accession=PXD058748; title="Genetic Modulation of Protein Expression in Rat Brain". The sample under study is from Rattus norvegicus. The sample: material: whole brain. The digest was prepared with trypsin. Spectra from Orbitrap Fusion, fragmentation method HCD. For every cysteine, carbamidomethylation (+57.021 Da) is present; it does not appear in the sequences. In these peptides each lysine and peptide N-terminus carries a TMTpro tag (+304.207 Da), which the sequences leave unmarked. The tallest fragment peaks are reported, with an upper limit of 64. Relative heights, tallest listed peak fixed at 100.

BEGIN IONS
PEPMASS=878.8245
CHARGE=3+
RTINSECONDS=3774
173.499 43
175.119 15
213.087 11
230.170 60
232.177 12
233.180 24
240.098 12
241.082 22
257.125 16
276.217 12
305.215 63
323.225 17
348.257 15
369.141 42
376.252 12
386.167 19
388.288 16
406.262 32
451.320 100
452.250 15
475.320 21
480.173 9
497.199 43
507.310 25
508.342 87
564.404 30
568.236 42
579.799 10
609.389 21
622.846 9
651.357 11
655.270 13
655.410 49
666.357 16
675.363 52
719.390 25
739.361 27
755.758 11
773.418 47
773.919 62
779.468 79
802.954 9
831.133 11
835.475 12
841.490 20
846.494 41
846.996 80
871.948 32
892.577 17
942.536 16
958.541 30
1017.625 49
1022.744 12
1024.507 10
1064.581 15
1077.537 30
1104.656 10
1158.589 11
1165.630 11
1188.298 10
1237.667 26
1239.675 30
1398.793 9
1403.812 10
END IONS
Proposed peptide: TTPDGSVDSRPLPDVALTGK
Posterior probability: 0.90
Mods: only the fixed ones | Precursor error: -0.2 ppm | Intensity explained: 32% | Source protein: Protocadherin 7, isoform CRA_b (Pcdh7, Q68HB5) | Organism: Rattus norvegicus | Measured neutral mass: 2633.452 Da | Order taken from the database: P3-D4, G5-D8, S9-L12, P13-D14, V15-L17
Interpreted peaks:
m/z 451.320: y1
m/z 508.342: y2
m/z 609.389: y3
m/z 892.577: y6
m/z 1104.656: y8
m/z 779.468: y12 2+
m/z 958.541: y16 2+
m/z 1064.581: y18 2+
m/z 406.262: b1
m/z 507.310: b2
m/z 719.390: b4
m/z 1077.537: b8
m/z 871.948: b14 2+
m/z 305.215: cleaved tag